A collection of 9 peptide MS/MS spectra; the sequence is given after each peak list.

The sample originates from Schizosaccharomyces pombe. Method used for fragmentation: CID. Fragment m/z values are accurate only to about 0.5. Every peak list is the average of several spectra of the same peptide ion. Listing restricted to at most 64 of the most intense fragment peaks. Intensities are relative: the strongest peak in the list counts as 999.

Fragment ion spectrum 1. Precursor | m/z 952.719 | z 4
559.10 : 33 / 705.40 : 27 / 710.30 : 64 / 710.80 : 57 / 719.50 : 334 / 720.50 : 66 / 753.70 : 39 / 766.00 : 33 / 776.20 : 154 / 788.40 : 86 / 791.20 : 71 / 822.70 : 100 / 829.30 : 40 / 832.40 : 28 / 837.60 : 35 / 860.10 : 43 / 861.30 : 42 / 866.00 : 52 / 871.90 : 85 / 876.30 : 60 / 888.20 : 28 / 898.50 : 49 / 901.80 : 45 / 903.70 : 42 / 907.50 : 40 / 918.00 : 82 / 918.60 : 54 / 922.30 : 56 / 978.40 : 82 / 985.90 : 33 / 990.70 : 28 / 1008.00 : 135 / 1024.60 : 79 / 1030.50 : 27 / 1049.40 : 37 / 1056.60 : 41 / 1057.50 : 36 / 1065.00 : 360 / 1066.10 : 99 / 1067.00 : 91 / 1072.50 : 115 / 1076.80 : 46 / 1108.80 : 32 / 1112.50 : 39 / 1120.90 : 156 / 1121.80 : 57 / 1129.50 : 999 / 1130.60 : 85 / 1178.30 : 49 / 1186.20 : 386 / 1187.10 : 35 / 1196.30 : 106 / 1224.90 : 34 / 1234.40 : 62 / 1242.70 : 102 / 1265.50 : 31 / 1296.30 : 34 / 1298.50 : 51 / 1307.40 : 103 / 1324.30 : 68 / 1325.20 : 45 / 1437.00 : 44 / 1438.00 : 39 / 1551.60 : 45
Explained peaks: y(8) at 876.30, y(15)^2+ at 822.70, y(17)^2+ at 907.50, y(19)^2+ at 1008.00, y(20)^2+ at 1065.00, y(21)^2+ at 1129.50, y(22)^2+ at 1186.20, y(23)^2+ at 1242.70, b(9) at 1049.40, b(12)^2+ at 719.50, b(13)^2+ at 776.20, y(16)^2+ or y(24)^3+ at 871.90, y(21)-H2O^2+ or y(21)-NH3^2+ at 1120.90, b(21)^2+ or b(10) at 1196.30
Assignment: TAAM(+15.99)WNENDFQLLENNSAVLLDALNKPSVPGEYK
Certainty: 90%
Formula: C168H259N43O56S
Backbone bonds with an ion: 9 of 33

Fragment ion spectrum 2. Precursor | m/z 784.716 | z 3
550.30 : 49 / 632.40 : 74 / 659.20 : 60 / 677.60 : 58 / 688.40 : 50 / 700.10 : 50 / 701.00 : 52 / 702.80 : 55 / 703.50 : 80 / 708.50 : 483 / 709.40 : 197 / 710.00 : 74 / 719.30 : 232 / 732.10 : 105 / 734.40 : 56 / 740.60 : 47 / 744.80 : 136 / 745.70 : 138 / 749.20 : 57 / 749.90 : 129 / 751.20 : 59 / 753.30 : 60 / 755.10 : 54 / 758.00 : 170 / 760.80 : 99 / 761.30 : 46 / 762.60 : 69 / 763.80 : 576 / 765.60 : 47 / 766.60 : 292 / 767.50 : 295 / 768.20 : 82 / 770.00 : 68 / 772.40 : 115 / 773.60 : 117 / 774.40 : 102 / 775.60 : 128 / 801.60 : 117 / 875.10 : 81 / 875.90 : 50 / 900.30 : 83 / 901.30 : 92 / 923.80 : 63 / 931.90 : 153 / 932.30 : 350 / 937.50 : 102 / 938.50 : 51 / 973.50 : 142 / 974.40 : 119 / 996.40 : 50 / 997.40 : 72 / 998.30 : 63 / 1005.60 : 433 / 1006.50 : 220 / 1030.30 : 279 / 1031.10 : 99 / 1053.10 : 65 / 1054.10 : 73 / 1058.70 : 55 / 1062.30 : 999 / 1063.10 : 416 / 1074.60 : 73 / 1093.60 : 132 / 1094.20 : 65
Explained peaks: y(6) at 632.40, y(7) at 703.50, y(9) at 937.50, y(10) at 1074.60, y(14)^2+ at 744.80, y(15)^2+ at 801.60, y(16)^2+ at 875.10, y(17)^2+ at 932.30, y(18)^2+ at 1005.60, y(19)^2+ at 1062.30, b(18)-H2O^2+ at 973.50, b(12)^2+ or y(19)^3+ at 708.50, y(9) M+1 at 938.50
Assignment: TQIM(+15.99)NM(+15.99)LATEIHYAASVGQNK
Certainty: 99%
Formula: C99H162N28O34S2
Backbone bonds with an ion: 10 of 20

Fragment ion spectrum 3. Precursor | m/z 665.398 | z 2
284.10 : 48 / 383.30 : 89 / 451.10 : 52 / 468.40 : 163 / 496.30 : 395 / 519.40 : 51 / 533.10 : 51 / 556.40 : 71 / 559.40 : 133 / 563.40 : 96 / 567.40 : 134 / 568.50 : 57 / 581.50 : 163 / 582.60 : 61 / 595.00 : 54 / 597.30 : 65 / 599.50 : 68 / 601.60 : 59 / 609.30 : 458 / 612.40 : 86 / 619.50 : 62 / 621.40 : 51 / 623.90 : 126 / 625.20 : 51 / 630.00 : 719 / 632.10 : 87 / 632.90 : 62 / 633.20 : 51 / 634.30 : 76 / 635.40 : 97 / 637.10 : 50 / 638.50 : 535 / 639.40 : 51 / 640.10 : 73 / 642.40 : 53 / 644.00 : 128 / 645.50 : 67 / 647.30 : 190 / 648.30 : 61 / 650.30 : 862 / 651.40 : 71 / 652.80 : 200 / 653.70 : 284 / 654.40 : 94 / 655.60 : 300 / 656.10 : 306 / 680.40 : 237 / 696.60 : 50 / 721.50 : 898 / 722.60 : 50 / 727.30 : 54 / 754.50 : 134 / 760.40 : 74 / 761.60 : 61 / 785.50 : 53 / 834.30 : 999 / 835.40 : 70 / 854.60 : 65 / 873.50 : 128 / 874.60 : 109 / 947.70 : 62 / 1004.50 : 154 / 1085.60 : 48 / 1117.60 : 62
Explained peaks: y(5) at 650.30, y(6) at 721.50, y(7) at 834.30, y(9) at 1004.50, y(10) at 1117.60, y(10)^2+ at 559.40, b(4) at 383.30, b(5) at 496.30, b(6) at 609.30, b(7) at 680.40, b(9)-H2O at 873.50, a(5) at 468.40, prec-H2O^2+ at 656.10, y(5) M+1 at 651.40, y(6) M+1 at 722.60, y(7) M+1 at 835.40
Assignment: VLLGIIAPNYTR
Certainty: 99%
Formula: C62H104N16O16
Backbone bonds with an ion: 6 of 11

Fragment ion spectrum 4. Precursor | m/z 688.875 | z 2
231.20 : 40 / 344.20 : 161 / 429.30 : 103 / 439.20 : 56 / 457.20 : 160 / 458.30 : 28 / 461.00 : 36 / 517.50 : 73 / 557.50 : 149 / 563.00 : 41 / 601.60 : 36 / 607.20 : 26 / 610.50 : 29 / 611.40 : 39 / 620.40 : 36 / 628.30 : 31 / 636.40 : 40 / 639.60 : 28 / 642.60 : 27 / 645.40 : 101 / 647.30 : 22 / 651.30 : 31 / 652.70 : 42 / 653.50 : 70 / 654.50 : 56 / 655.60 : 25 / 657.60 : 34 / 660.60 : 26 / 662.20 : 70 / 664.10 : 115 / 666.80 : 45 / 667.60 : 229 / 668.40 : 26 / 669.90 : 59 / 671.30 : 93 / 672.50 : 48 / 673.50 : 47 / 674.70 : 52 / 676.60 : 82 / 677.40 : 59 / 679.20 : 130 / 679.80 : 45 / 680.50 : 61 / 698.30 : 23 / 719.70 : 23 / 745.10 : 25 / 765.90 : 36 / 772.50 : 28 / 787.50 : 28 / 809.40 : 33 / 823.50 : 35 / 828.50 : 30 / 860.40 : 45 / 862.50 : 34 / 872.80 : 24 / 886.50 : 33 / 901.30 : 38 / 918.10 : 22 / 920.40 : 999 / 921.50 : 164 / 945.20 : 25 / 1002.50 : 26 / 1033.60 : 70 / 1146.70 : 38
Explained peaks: y(5) at 651.30, y(7) at 823.50, y(8) at 920.40, y(9) at 1033.60, y(10) at 1146.70, b(2) at 231.20, b(3) at 344.20, b(4) at 457.20, b(6) at 611.40, b(9) at 1002.50, b(4)-H2O at 439.20, a(4) at 429.30, b(4) M+1 at 458.30, y(8) M+1 at 921.50
Assignment: TELLPGDYLTVR
Certainty: 99%
Formula: C62H101N15O20
Backbone bonds with an ion: 7 of 11

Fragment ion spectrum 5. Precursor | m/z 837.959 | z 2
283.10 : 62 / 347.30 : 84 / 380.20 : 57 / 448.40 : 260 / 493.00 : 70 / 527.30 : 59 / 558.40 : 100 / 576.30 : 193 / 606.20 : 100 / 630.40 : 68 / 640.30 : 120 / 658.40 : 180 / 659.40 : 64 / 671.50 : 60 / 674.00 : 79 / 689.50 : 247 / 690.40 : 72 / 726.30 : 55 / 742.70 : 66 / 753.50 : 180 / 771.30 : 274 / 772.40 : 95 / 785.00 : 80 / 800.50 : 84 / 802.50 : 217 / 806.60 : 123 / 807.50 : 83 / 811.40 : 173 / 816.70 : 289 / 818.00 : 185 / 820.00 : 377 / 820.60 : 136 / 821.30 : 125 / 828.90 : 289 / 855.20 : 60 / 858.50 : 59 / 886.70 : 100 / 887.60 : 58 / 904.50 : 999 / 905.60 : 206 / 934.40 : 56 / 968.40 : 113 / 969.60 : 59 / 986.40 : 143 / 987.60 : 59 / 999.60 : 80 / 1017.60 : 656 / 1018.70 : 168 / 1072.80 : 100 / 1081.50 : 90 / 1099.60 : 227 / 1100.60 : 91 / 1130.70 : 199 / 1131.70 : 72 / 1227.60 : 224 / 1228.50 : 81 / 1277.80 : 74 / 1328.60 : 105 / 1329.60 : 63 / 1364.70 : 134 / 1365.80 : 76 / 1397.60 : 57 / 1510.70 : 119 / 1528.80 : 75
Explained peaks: y(3) at 347.30, y(4) at 448.40, y(5) at 576.30, y(6) at 689.50, y(8) at 904.50, y(9) at 1017.60, y(10) at 1130.70, y(11) at 1277.80, y(12) at 1364.70, b(5) at 658.40, b(6) at 771.30, b(7) at 858.50, b(8) at 986.40, b(9) at 1099.60, b(10) at 1227.60, b(11) at 1328.60, b(13) at 1528.80, y(5)-H2O at 558.40, y(6)-H2O at 671.50, y(7)-NH3 at 800.50, y(9)-H2O at 999.60, y(12)-H2O^2+ at 674.00, b(3)-H2O at 380.20, b(4)-H2O at 527.30, b(5)-H2O at 640.30, b(6)-H2O at 753.50, b(8)-H2O at 968.40, b(9)-H2O at 1081.50, b(12)-H2O at 1397.60, b(13)-H2O at 1510.70, a(2) at 283.10, prec-H2O^2+ at 828.90, b(5) M+1 at 659.40, y(6) M+1 at 690.40, b(6) M+1 at 772.40, y(8) M+1 at 905.60, b(8) M+1 at 987.60, y(9) M+1 at 1018.70, b(9) M+1 at 1100.60, y(10) M+1 at 1131.70, b(10) M+1 at 1228.50, b(11) M+1 at 1329.60, y(12) M+1 at 1365.80
Assignment: YFSFIISQLQTSLK
Certainty: 99%
Formula: C80H123N17O22
Backbone bonds with an ion: 11 of 13

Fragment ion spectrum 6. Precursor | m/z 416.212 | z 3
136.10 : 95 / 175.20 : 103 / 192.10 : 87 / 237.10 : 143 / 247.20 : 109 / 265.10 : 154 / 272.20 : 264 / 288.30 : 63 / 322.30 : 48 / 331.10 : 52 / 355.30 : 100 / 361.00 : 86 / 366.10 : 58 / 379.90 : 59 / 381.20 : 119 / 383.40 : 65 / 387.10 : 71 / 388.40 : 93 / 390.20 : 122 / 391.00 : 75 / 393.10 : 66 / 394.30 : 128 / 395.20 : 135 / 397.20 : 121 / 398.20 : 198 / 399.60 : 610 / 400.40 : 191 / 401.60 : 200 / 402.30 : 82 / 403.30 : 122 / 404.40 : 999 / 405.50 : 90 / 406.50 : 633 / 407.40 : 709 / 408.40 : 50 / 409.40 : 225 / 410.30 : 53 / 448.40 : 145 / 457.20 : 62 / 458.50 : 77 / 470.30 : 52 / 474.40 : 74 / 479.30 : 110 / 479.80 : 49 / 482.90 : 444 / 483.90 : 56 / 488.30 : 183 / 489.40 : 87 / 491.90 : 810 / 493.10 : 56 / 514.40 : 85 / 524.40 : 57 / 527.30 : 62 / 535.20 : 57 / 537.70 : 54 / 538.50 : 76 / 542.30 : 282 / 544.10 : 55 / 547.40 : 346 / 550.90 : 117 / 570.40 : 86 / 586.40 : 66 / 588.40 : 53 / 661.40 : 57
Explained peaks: y(1) at 175.20, y(2) at 272.20, y(4) at 514.40, y(5) at 661.40, y(6)^2+ at 399.60, y(7)^2+ at 448.40, y(8)^2+ at 491.90, y(9)^2+ at 542.30, b(2) at 265.10, b(5) at 586.40, b(8)^2+ at 488.30, b(2)-H2O at 247.20, a(2) at 237.10, immonium Y at 136.10
Assignment: YTSPHFLEPR
Certainty: 99%
Formula: C58H83N15O16
Backbone bonds with an ion: 8 of 9

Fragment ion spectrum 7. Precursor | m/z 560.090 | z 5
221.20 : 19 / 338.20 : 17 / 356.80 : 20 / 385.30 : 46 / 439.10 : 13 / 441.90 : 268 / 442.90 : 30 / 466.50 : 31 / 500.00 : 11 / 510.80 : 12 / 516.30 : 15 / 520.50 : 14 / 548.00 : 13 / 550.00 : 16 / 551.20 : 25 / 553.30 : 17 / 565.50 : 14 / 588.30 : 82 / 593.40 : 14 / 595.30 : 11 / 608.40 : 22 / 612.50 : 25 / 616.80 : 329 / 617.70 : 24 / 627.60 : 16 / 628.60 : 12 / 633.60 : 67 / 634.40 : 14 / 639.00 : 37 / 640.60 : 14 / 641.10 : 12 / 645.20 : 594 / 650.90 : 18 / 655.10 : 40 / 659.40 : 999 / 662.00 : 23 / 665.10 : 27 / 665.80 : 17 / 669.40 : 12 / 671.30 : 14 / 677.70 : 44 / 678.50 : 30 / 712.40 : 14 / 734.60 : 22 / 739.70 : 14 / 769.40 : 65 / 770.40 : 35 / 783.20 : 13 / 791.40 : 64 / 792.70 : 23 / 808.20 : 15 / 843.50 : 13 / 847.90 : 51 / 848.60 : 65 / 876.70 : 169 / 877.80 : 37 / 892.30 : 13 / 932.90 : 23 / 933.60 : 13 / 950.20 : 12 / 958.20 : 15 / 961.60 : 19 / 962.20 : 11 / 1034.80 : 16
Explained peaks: y(6) at 769.40, y(6)^2+ at 385.30, y(15)^2+ at 932.90, b(11)^2+ at 662.00, y(7)^2+ or b(11)^3+ at 441.90, y(6) M+1 at 770.40
Assignment: YGLNISRQSFREYANDIGFVKYR
Certainty: 90%
Formula: C127H190N36O36
Backbone bonds with an ion: 3 of 22

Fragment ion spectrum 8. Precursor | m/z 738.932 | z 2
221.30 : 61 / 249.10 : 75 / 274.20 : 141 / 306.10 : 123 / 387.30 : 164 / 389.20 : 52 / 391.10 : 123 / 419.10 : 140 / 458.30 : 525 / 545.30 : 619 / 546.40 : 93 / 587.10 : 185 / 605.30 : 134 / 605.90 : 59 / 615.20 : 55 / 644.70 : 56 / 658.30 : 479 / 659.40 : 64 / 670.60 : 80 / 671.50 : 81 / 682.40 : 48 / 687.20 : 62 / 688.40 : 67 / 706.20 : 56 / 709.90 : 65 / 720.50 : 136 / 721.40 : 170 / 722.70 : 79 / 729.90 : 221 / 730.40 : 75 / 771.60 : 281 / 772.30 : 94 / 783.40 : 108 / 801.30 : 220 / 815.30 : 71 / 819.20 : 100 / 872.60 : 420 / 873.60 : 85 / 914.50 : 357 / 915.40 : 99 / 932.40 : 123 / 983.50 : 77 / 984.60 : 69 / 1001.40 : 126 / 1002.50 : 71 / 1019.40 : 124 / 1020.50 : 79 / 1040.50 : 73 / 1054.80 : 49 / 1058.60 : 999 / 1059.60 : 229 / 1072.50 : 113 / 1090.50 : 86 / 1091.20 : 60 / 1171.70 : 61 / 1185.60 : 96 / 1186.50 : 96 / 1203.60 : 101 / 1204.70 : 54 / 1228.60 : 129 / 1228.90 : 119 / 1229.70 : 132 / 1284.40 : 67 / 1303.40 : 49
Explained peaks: y(2) at 274.20, y(3) at 387.30, y(4) at 458.30, y(5) at 545.30, y(6) at 658.30, y(7) at 771.60, y(8) at 872.60, y(9) at 1058.60, y(10) at 1171.70, y(11) at 1228.60, b(2) at 249.10, b(3) at 306.10, b(4) at 419.10, b(5) at 605.30, b(6) at 706.20, b(7) at 819.20, b(8) at 932.40, b(9) at 1019.40, b(10) at 1090.50, b(11) at 1203.60, y(9)-H2O at 1040.50, y(11)-H2O^2+ at 605.90, b(7)-H2O at 801.30, b(8)-H2O at 914.50, b(9)-H2O at 1001.40, b(10)-H2O at 1072.50, b(11)-H2O at 1185.60, a(4) at 391.10, prec-H2O^2+ at 729.90, y(5) M+1 at 546.40, y(6) M+1 at 659.40, y(8) M+1 at 873.60, b(8)-H2O M+1 at 915.40, b(9)-H2O M+1 at 1002.50, b(9) M+1 at 1020.50, y(9) M+1 at 1059.60, b(11) M+1 at 1204.70
Assignment: TFGIWTLLSAIVR
Certainty: 99%
Formula: C71H113N17O17
Backbone bonds with an ion: 10 of 12

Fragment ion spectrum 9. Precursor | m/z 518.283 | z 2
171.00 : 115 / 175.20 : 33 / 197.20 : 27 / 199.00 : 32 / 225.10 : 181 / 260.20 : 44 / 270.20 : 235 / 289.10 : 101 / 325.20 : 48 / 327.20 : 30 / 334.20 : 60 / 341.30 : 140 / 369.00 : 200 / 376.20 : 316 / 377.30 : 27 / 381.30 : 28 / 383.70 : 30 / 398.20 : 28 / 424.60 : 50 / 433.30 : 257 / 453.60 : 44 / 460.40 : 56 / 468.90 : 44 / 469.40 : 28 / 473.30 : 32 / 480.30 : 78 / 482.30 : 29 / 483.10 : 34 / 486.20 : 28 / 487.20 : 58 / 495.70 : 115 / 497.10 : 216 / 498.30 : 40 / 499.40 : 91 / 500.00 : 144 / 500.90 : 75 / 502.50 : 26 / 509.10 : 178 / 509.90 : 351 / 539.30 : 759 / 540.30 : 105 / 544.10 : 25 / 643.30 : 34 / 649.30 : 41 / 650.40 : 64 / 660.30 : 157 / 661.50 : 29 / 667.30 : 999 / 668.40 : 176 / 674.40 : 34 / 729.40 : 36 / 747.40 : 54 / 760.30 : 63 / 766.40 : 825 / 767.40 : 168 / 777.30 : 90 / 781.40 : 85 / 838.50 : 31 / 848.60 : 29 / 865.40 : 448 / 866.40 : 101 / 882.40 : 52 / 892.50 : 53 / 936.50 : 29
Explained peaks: y(1) at 175.20, y(2) at 289.10, y(3) at 376.20, y(4) at 539.30, y(5) at 667.30, y(6) at 766.40, y(7) at 865.40, y(7)^2+ at 433.30, y(8) at 936.50, b(2) at 171.00, b(3) at 270.20, b(4) at 369.00, b(5) at 497.10, b(6) at 660.30, b(7) at 747.40, y(5)-H2O at 649.30, b(5)-NH3 at 480.30, b(6)-NH3 at 643.30, b(7)-H2O at 729.40, a(4) at 341.30, prec-H2O^2+ at 509.10, y(3) M+1 at 377.30, b(5) M+1 at 498.30, y(4) M+1 at 540.30, y(5) M+1 at 668.40, y(6) M+1 at 767.40, y(7) M+1 at 866.40
Assignment: VAVVQYSNR
Certainty: 99%
Formula: C45H74N14O14
Backbone bonds with an ion: 8 of 8